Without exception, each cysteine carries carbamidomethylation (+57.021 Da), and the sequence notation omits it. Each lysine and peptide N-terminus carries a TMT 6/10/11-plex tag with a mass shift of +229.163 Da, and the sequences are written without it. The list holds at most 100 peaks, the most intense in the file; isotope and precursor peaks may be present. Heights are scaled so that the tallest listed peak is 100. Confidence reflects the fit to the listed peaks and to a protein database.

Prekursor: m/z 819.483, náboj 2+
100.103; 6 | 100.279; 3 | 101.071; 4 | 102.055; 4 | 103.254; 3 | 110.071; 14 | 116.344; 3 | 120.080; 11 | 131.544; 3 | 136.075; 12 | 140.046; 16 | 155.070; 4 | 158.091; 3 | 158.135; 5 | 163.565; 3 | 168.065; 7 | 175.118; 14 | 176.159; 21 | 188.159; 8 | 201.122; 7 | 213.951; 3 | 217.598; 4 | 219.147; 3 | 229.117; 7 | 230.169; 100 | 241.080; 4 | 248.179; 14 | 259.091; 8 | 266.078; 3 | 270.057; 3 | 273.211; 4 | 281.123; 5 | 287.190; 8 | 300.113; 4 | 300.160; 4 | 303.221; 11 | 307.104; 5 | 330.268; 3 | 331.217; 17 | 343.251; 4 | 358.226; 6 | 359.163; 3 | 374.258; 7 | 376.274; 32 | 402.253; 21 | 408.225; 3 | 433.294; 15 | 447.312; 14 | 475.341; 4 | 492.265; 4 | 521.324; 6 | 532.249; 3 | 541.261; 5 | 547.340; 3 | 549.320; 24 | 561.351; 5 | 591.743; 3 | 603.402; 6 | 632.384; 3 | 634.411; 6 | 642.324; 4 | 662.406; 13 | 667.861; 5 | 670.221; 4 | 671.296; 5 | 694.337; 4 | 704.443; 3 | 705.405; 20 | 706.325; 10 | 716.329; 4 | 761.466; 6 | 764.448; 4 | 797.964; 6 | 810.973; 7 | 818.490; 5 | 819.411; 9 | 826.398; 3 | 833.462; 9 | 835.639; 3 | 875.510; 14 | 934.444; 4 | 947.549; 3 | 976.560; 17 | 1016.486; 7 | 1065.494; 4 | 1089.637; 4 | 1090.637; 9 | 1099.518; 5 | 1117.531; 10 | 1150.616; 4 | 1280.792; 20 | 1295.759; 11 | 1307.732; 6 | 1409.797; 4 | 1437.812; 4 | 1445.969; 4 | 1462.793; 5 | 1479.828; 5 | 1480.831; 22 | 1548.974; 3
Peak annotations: 376.274 -> y1 +K, 433.294 -> y2 +G, 603.402 -> y4 +GL, 704.443 -> y5 +T, 761.466 -> y6 +G, 875.510 -> y8 +GG, 976.560 -> y9 +T, 1089.637 -> y10 +I, 1307.732 -> y12 +AF, 331.217 -> b1 +T, 402.253 -> b2 +A, 549.320 -> b3 +F, 662.406 -> b4 +I, 303.221 -> a1, 374.258 -> a2, 521.324 -> a3, 634.411 -> a4, 810.973 -> p-NH3++, 120.080 -> F immonium, 230.169 -> tag ion
Top candidate: TAFITGGGTGLGK
How sure: firm
Modified residues: only the fixed ones
Explained intensity: 39%
Backbone bonds with an ion: 10 of 12
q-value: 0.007
Neutral mass: 1636.951 Da
Residues whose order the peaks leave open: G10-L11

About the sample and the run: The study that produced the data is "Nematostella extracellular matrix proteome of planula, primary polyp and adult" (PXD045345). Taxon: Nematostella vectensis. Sample conditions: material: decellularized mesoglea (extracellular matrix). Proteolytic enzyme: trypsin. What were the spectra measured on? Q Exactive.